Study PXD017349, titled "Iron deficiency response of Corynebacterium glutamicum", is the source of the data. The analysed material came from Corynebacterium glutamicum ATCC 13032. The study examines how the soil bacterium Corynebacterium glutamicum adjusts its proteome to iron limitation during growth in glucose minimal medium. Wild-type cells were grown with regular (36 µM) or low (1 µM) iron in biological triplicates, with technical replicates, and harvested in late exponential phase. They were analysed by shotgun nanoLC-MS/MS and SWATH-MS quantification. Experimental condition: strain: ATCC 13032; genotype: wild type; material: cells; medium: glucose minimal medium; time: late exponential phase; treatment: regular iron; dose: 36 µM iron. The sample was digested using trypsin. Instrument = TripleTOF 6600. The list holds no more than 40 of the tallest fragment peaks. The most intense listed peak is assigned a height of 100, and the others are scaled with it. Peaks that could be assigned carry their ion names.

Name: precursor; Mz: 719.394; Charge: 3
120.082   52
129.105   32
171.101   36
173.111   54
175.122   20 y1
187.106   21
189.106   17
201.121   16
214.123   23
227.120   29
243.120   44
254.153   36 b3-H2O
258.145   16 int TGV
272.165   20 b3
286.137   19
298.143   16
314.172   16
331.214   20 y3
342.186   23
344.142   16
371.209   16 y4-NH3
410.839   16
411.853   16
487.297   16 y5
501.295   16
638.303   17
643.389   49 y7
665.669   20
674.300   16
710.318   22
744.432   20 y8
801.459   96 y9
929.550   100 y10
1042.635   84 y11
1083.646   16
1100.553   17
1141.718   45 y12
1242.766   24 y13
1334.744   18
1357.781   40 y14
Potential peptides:
#1 ATVADVNQDTVLKGTGVVGGVR [99%]
PTMs: none
Molecular formula: C91H158N28O32
Cleavages seen: 12 of 21
Measured neutral mass: 2155.160 Da
Order not fixed by the main ion series: A1-V3, A4-Q8, G16-V17, V18-G19, G20-V21